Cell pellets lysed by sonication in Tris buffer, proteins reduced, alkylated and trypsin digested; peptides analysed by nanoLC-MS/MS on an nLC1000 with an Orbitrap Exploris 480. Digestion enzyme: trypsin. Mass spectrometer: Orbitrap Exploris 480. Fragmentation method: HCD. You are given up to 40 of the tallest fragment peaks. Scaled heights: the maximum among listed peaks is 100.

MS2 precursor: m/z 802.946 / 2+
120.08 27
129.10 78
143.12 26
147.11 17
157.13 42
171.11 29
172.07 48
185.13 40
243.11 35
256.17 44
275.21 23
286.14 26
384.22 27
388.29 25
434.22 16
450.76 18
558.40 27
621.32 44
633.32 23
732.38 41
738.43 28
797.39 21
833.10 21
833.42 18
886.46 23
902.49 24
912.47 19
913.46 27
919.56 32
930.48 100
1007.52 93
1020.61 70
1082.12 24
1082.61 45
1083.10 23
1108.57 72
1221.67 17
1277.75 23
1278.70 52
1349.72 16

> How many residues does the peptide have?
16 residues long.

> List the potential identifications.
AIAAGITPIFCIGETK [0.90]

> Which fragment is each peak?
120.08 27 F immonium
129.10 78 y1-H2O
143.12 26 ?
147.11 17 y1
157.13 42 a2
171.11 29 ?
172.07 48 ?
185.13 40 b2
243.11 35 ?
256.17 44 b3
275.21 23 ?
286.14 26 ?
384.22 27 b5
388.29 25 ?
434.22 16 y4
450.76 18 ?
558.40 27 ?
621.32 44 ?
633.32 23 ?
732.38 41 ?
738.43 28 ?
797.39 21 y7
833.10 21 ?
833.42 18 ?
886.46 23 ?
902.49 24 ?
912.47 19 ?
913.46 27 ?
919.56 32 ?
930.48 100 ?
1007.52 93 y9
1020.61 70 ?
1082.12 24 ?
1082.61 45 ?
1083.10 23 ?
1108.57 72 y10
1221.67 17 ?
1277.75 23 ?
1278.70 52 ?
1349.72 16 y13

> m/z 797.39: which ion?
The ion y7 accounts for m/z 797.39: the last 7 residues (FCIGETK), charge 1+.

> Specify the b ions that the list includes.
b2, b3 and b5.

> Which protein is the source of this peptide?
Triosephosphate isomerase (tpiA, B2UP29), residues 119 to 134.

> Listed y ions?
y1, y4, y7, y9, y10 and y13.